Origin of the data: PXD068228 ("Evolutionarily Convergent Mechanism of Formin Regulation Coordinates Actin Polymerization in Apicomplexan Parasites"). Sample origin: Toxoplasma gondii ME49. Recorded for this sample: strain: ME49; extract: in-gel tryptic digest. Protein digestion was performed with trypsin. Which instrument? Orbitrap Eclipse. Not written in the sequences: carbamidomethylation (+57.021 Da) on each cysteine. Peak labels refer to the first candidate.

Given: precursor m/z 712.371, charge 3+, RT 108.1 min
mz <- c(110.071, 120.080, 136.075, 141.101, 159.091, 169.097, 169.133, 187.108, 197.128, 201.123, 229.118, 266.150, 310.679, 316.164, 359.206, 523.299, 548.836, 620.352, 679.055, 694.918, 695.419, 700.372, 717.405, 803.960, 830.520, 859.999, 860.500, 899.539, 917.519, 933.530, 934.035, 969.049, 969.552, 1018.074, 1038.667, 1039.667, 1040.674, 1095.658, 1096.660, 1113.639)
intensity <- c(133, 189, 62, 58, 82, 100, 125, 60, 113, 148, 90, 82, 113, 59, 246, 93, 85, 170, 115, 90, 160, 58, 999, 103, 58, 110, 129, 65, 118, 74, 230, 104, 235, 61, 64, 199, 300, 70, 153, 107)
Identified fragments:
- 523.299: y5
- 620.352: y6
- 310.679: y6(2+)
- 717.405: y7
- 359.206: y7(2+)
- 917.519: y9
- 1113.639: y11
- 229.118: b2
- 700.372: y7-NH3
- 201.123: a2
- 169.097: int VS-H2O
- 169.133: int PV-CO
- 187.108: int VS
- 197.128: int PV
- 120.080: immonium F
Candidate: DLSEFLESTPVSLPPPPGPR
P(correct): 0.90
Modified residues: none | Theoretical neutral mass: 2134.0946 Da | Share of listed intensity explained: 49% | Bonds covered: 6 of 19 | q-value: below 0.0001 | Order not fixed by the main ion series: D1-L2, S3-T9, P10-V11, S12-L13, P16-R20